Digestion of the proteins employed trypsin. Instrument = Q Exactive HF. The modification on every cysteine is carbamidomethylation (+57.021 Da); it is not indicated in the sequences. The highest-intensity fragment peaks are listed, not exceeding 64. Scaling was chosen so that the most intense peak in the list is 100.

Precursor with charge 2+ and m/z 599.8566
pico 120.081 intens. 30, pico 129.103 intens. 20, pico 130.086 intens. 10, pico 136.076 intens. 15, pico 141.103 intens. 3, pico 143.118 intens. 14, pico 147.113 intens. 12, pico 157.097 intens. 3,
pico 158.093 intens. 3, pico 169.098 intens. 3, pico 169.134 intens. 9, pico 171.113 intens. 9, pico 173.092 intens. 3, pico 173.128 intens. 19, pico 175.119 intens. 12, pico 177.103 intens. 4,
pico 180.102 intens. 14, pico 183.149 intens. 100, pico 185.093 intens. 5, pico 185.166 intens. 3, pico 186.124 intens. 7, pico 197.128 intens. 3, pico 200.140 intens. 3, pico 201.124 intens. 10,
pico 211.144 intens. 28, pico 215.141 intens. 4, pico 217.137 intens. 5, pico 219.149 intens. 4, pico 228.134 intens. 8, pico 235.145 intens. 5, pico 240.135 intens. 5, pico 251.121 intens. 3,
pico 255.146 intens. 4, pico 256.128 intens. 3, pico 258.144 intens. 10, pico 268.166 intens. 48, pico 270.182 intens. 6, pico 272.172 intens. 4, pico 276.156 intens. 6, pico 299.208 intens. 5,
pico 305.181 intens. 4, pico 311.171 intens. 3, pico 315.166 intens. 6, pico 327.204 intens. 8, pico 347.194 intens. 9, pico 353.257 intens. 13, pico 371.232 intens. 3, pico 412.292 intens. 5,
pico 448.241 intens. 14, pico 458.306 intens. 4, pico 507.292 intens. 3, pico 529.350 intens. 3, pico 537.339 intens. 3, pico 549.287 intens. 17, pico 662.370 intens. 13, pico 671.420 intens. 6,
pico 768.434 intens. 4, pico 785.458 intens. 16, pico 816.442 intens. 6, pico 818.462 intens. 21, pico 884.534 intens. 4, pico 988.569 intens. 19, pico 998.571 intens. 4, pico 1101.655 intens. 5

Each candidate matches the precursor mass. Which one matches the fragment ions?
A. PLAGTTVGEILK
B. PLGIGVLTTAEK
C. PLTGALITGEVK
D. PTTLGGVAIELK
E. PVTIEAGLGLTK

Best fit: B
Ion types: b and y; matched: 4 for A, 12 for B, 4 for C, 2 for D and 3 for E.

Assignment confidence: 99%
Fragment annotation: 183.15: a2; 268.17: b3; 211.14: b2; 818.46: y8; 129.10: y1-H2O; 988.57: y10; 549.29: y5; 143.12: internal-LG-CO; 448.24: y4; 662.37: y6; 147.11: y1; 258.14: y2-H2O; 130.09: y1-NH3; 347.19: y3; 171.11: internal-LG; 327.20: internal-GIGV; 228.13: internal-GIG; 270.18: internal-IGV; 276.16: y2; 1101.66: y11; 215.14: internal-LT; 157.10: internal-GV; 371.23: internal-GVLT; 537.34: b6; 173.09: internal-TA; 197.13: internal-LT-H2O